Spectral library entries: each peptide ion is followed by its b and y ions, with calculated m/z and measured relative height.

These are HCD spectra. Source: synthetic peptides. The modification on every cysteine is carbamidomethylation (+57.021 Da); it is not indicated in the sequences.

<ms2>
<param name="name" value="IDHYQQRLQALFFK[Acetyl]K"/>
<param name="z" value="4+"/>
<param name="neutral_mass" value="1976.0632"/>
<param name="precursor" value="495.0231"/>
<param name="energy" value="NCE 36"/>
<moz>591.8044 317.2183 611.3552 464.2867 627.3229 471.2330 366.1772 527.7751 147.1128 306.1812 529.2405 657.2991 724.4392 806.4539 1054.5428 229.1183 505.2685 941.4588 232.6470 394.8720 683.8649 785.3577 1253.6385 242.1513 398.2418 660.8929</moz>
<rel>1.00 0.73 0.67 0.58 0.54 0.31 0.29 0.28 0.08 0.07 0.07 0.05 0.05 0.04 0.04 0.03 0.03 0.03 0.02 0.02 0.02 0.02 0.02 0.01 0.01 0.01</rel>
<label>"b9^2" "y2" "y4" "y3" "b10^2" "b7^2" "b3" "b8^2" "y1" "y4^2" "b4" "b5" "y5" "y12^2" "b8" "b2" "b12^3" "b7" "y3^2" "b9^3" "b11^2" "b6" "b10" "y5^3" "y6^2" "y10^2"</label>
</ms2>

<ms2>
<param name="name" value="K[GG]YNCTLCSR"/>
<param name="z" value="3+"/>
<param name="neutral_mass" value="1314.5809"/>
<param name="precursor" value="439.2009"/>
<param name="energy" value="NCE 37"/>
<moz>422.1816 535.2657 175.1190 136.0744 262.1510 636.3134 406.2085 520.2514 680.2820 268.1365 796.3440 260.6294</moz>
<rel>1.00 0.60 0.38 0.23 0.21 0.18 0.14 0.14 0.05 0.04 0.04 0.03</rel>
<label>"y3" "y4" "y1" "Imm-Y" "y2" "y5" "b2" "b3" "b4" "y4^2" "y6" "b3^2"</label>
</ms2>

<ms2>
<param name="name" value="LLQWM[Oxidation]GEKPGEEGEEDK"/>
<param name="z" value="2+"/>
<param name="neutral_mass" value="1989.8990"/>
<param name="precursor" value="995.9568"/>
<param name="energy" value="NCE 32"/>
<moz>989.4058 355.2340 1303.5648 1117.5007 262.1397 577.2464 227.1754 818.8434 706.2890 1450.6002 882.8727 147.1128 1636.6796 391.1823 541.3133 892.3530 725.8038 939.4147 1246.5433 688.3487 835.3316 1002.5077 559.2540 652.2861 1414.6671</moz>
<rel>1.00 0.36 0.36 0.24 0.18 0.17 0.16 0.16 0.15 0.13 0.12 0.10 0.10 0.09 0.08 0.08 0.06 0.06 0.05 0.04 0.03 0.03 0.02 0.02 0.02</rel>
<label>"y9" "b3" "y12" "y10" "y2" "y5" "b2" "y14^2" "y6" "y13" "y15^2" "y1" "y14" "y3" "b4" "y8" "y13^2" "y16^2" "y11" "b5" "y7" "b8" "y10^2" "y12^2" "b12"</label>
</ms2>

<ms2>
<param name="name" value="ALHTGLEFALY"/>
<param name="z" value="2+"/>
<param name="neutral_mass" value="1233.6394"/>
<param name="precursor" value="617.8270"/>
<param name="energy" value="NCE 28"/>
<moz>940.4887 182.0812 295.1652 869.4516 470.7480 1053.5728 722.3832 435.2294 185.1284 593.3406 322.1874 527.2900 423.2350 480.2565 513.2708</moz>
<rel>1.00 0.58 0.42 0.33 0.31 0.27 0.23 0.19 0.08 0.08 0.04 0.04 0.02 0.02 0.02</rel>
<label>"b9" "y1" "y2" "b8" "b9^2" "b10" "b7" "b8^2" "b2" "b6" "b3" "b10^2" "b4" "b5" "y4"</label>
</ms2>

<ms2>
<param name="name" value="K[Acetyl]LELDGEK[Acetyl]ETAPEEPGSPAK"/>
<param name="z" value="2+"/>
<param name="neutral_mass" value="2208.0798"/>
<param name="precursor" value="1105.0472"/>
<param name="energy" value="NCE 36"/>
<moz>556.3090 911.4469 413.2395 284.1969 315.2027 982.4840 685.3515 1083.5317 147.1128 402.2347 459.2562 1212.5742 1568.7439</moz>
<rel>1.00 0.51 0.40 0.37 0.37 0.12 0.10 0.10 0.08 0.08 0.03 0.03 0.03</rel>
<label>"y6" "y9" "b3" "b2" "y3" "y10" "y7" "y11" "y1" "y4" "y5" "y12" "y15"</label>
</ms2>